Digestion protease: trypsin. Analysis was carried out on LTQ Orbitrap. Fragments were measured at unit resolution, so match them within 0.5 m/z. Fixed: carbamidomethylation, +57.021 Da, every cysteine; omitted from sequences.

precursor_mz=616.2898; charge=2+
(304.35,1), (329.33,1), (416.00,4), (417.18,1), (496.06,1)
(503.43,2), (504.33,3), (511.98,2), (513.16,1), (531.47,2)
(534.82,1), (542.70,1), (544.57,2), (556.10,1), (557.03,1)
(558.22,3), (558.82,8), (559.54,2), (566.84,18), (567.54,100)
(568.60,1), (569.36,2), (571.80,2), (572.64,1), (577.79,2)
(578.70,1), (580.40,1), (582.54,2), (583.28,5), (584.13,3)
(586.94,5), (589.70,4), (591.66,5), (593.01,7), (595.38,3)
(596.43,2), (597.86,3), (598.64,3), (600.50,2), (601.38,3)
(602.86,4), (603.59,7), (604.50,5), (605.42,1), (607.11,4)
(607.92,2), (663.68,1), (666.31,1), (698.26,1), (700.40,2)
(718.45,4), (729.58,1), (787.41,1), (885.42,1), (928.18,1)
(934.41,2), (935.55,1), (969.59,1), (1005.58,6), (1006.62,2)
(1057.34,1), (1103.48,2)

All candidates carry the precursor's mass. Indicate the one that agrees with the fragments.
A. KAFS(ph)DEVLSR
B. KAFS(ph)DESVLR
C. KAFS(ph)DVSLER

KAFS(ph)DVSLER, candidate C.

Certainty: secure
Explained peaks: 504.33: y4; 567.54: p-H3PO4^2+; 601.38: a5; 603.59: y5; 718.45: y6; 934.41: y8-H3PO4; 935.55: y8-H3PO4 isotope; 1005.58: y9-H3PO4; 1006.62: y9-H3PO4 isotope